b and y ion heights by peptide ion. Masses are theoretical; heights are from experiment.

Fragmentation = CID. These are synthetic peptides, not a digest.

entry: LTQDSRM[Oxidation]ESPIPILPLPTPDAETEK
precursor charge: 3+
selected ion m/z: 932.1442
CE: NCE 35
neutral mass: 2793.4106
pic 494.24 intensité 5 <y9^2>
pic 506.25 intensité 2 <y4>
pic 577.28 intensité 2 <y5>
pic 581.26 intensité 4 <b10^2>
pic 599.30 intensité 23 <y11^2>
pic 637.81 intensité 13 <b11^2>
pic 655.85 intensité 14 <y12^2>
pic 686.33 intensité 7 <b12^2>
pic 692.31 intensité 2 <y6>
pic 701.36 intensité 2 <b6>
pic 712.39 intensité 1 <y13^2>
pic 742.87 intensité 40 <b13^2>
pic 760.91 intensité 58 <y14^2>
pic 789.36 intensité 7 <y7>
pic 799.42 intensité 92 <b14^2>
pic 817.46 intensité 2 <y15^2>
pic 847.94 intensité 7 <b15^2>
pic 848.39 intensité 6 <b7>
pic 865.98 intensité 8 <y16^2>
pic 890.41 intensité 9 <y8>
pic 904.48 intensité 21 <b16^2>
pic 909.50 intensité 8 <y17^2>
pic 974.02 intensité 1 <y18^2>
pic 977.44 intensité 3 <b8>
pic 987.46 intensité 47 <y9>
pic 1003.53 intensité 4 <b18^2>
pic 1047.54 intensité 2 <y19^2>
pic 1052.06 intensité 1 <b19^2>
pic 1064.47 intensité 5 <b9>
pic 1100.55 intensité 4 <y10>
pic 1109.57 intensité 2 <b20^2>
pic 1125.59 intensité 1 <y20^2>
pic 1145.09 intensité 2 <b21^2>
pic 1161.52 intensité 2 <b10>
pic 1197.60 intensité 100 <y11>
pic 1209.61 intensité 1 <b22^2>
pic 1226.62 intensité 1 <y22^2>
pic 1274.60 intensité 46 <b11>
pic 1290.65 intensité 1 <y23^2>
pic 1310.68 intensité 8 <y12>
pic 1324.66 intensité 1 <b24^2>
pic 1484.74 intensité 4 <b13>
pic 1520.82 intensité 9 <y14>
pic 1597.83 intensité 10 <b14>

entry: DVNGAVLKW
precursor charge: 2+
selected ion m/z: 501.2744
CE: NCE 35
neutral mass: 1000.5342
pic 205.10 intensité 57 <y1>
pic 215.10 intensité 18 <b2>
pic 329.15 intensité 7 <b3>
pic 333.19 intensité 48 <y2>
pic 386.17 intensité 7 <b4>
pic 394.23 intensité 10 <y7^2>
pic 399.23 intensité 8 <b8^2>
pic 443.76 intensité 1 <y8^2>
pic 446.28 intensité 29 <y3>
pic 457.20 intensité 14 <b5>
pic 545.34 intensité 27 <y4>
pic 556.27 intensité 29 <b6>
pic 616.38 intensité 7 <y5>
pic 669.36 intensité 65 <b7>
pic 673.40 intensité 20 <y6>
pic 787.45 intensité 52 <y7>
pic 797.45 intensité 100 <b8>

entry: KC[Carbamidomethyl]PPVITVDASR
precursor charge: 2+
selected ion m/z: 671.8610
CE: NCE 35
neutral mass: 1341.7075
pic 289.13 intensité 14 <b2>
pic 333.19 intensité 8 <y3>
pic 448.22 intensité 2 <y4>
pic 479.27 intensité 10 <y9^2>
pic 527.80 intensité 100 <y10^2>
pic 547.28 intensité 2 <y5>
pic 582.31 intensité 2 <b5>
pic 607.81 intensité 63 <y11^2>
pic 648.33 intensité 9 <y6>
pic 761.42 intensité 10 <y7>
pic 860.48 intensité 2 <y8>
pic 957.54 intensité 15 <y9>
pic 1010.53 intensité 7 <b9>
pic 1054.59 intensité 89 <y10>
pic 1214.62 intensité 10 <y11>

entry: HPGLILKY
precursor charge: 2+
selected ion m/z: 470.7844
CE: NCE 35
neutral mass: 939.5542
pic 182.08 intensité 22 <y1>
pic 235.12 intensité 91 <b2>
pic 310.18 intensité 22 <y2>
pic 380.25 intensité 22 <b7^2>
pic 402.25 intensité 83 <y7^2>
pic 423.26 intensité 9 <y3>
pic 518.31 intensité 17 <b5>
pic 631.39 intensité 100 <b6>
pic 706.45 intensité 70 <y6>
pic 759.49 intensité 30 <b7>
pic 803.50 intensité 61 <y7>

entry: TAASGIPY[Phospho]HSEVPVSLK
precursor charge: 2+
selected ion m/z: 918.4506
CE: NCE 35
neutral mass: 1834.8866
pic 347.23 intensité 5 <y3>
pic 388.18 intensité 2 <b5>
pic 429.75 intensité 1 <y8^2>
pic 501.27 intensité 8 <b6>
pic 543.35 intensité 32 <y5>
pic 619.79 intensité 1 <y10^2>
pic 642.42 intensité 8 <y6>
pic 668.32 intensité 35 <y11^2>
pic 695.81 intensité 2 <b13^2>
pic 724.86 intensité 5 <y12^2>
pic 745.34 intensité 4 <b14^2>
pic 753.37 intensité 7 <y13^2>
pic 771.46 intensité 2 <y7>
pic 788.86 intensité 2 <b15^2>
pic 796.89 intensité 11 <y14^2>
pic 832.41 intensité 14 <y15^2>
pic 841.35 intensité 1 <b8>
pic 845.40 intensité 2 <b16^2>
pic 858.49 intensité 7 <y8>
pic 867.93 intensité 2 <y16^2>
pic 978.41 intensité 3 <b9>
pic 995.55 intensité 5 <y9>
pic 1065.44 intensité 1 <b10>
pic 1194.48 intensité 6 <b11>
pic 1238.58 intensité 2 <y10>
pic 1293.55 intensité 40 <b12>
pic 1335.63 intensité 100 <y11>
pic 1448.72 intensité 2 <y12>
pic 1489.67 intensité 6 <b14>
pic 1505.74 intensité 2 <y13>
pic 1689.79 intensité 2 <b16>

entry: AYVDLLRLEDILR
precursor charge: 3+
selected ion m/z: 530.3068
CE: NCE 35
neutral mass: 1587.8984
pic 235.11 intensité 13 <b2>
pic 334.18 intensité 3 <b3>
pic 401.29 intensité 1 <y3>
pic 416.24 intensité 5 <b7^2>
pic 457.77 intensité 6 <y7^2>
pic 472.78 intensité 1 <b8^2>
pic 514.32 intensité 9 <y8^2>
pic 516.31 intensité 5 <y4>
pic 562.29 intensité 3 <b5>
pic 570.86 intensité 4 <y9^2>
pic 628.37 intensité 37 <y10^2>
pic 645.36 intensité 2 <y5>
pic 675.37 intensité 2 <b6>
pic 677.91 intensité 100 <y11^2>
pic 758.44 intensité 3 <y6>
pic 759.44 intensité 4 <y12^2>

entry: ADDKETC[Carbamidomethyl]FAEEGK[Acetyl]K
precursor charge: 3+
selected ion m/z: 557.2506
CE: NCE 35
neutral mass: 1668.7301
pic 187.07 intensité 3 <b2>
pic 302.10 intensité 2 <b3>
pic 317.22 intensité 8 <y2>
pic 330.65 intensité 3 <b6^2>
pic 352.18 intensité 15 <y6^2>
pic 374.24 intensité 41 <y3>
pic 410.66 intensité 15 <b7^2>
pic 425.72 intensité 22 <y7^2>
pic 430.19 intensité 8 <b4>
pic 484.19 intensité 40 <b8^2>
pic 503.28 intensité 53 <y4>
pic 505.73 intensité 32 <y8^2>
pic 519.71 intensité 80 <b9^2>
pic 584.23 intensité 35 <b10^2>
pic 632.33 intensité 100 <y5>
pic 648.76 intensité 32 <b11^2>
pic 660.28 intensité 10 <b6>
pic 677.27 intensité 3 <b12^2>
pic 684.83 intensité 3 <y11^2>
pic 703.36 intensité 58 <y6>
pic 742.34 intensité 36 <y12^2>
pic 762.32 intensité 26 <b13^2>
pic 799.85 intensité 5 <y13^2>
pic 820.31 intensité 25 <b7>
pic 850.43 intensité 23 <y7>
pic 967.38 intensité 16 <b8>
pic 1038.42 intensité 10 <b9>
pic 1167.46 intensité 1 <b10>

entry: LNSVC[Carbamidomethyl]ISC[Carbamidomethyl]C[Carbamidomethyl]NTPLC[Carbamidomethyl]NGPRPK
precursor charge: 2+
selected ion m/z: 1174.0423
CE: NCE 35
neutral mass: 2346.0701
pic 414.23 intensité 1 <b4>
pic 497.32 intensité 4 <y4>
pic 554.34 intensité 11 <y5>
pic 574.27 intensité 1 <b5>
pic 668.38 intensité 9 <y6>
pic 687.35 intensité 2 <b6>
pic 787.36 intensité 2 <y13^2>
pic 828.41 intensité 19 <y7>
pic 830.87 intensité 5 <y14^2>
pic 887.41 intensité 5 <y15^2>
pic 934.41 intensité 2 <b8>
pic 941.50 intensité 4 <y8>
pic 967.43 intensité 39 <y16^2>
pic 1016.96 intensité 12 <y17^2>
pic 1038.55 intensité 100 <y9>
pic 1052.46 intensité 6 <b18^2>
pic 1060.48 intensité 32 <y18^2>
pic 1094.44 intensité 2 <b9>
pic 1100.99 intensité 4 <b19^2>
pic 1117.50 intensité 8 <y19^2>
pic 1139.60 intensité 22 <y10>
pic 1208.49 intensité 2 <b10>
pic 1253.64 intensité 12 <y11>
pic 1309.53 intensité 9 <b11>
pic 1413.67 intensité 18 <y12>
pic 1519.67 intensité 3 <b13>
pic 1573.70 intensité 19 <y13>
pic 1660.74 intensité 55 <y14>
pic 1679.70 intensité 1 <b14>
pic 1773.82 intensité 10 <y15>
pic 1793.74 intensité 2 <b15>
pic 1850.77 intensité 1 <b16>
pic 1933.85 intensité 13 <y16>